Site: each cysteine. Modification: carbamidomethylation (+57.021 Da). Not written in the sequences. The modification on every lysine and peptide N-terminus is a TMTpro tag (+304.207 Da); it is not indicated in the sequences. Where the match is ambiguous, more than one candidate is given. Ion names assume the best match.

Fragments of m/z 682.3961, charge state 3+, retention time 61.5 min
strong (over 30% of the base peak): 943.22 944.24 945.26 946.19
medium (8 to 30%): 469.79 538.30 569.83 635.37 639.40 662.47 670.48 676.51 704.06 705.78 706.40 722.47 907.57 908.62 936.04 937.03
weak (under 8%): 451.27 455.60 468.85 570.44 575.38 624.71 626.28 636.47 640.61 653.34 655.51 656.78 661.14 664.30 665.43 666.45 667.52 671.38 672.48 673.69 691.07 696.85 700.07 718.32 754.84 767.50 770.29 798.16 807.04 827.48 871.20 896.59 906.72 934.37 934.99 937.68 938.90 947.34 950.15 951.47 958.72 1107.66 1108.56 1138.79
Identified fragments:
y1 451.27
y2 538.30
y3 635.37
y4 722.47
y6 907.57
b5 1138.79
b5++ 569.83
b7++ 662.47
b8++ 705.78
b10++ 798.16
a3 908.62
prec-H2O+++ 676.51
y3 isotope 636.47
Best hit: KAQSDGQSPSK (confidence 99%)
Precursor error: -3.4 ppm
Backbone bonds with an ion: 5 of 10
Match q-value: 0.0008
Protein: A-kinase anchor protein 9 (AKAP9, Q99996)
Precursor neutral mass: 2044.166 Da

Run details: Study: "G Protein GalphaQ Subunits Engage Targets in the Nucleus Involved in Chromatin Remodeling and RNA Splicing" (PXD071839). Sample source (organism): Homo sapiens. Experimental condition: strain: HEK293A; material: cells; extract: streptavidin pulldown of biotinylated proteins; multiplexed conditions: Galphaq(Q209L)-TurboID, Galphaq(wild type)-TurboID, TurboID-CaaX control. Enzyme: trypsin. Spectra were recorded on Orbitrap Fusion using CID fragmentation. The fragment scans are low resolution (about ±0.5 m/z).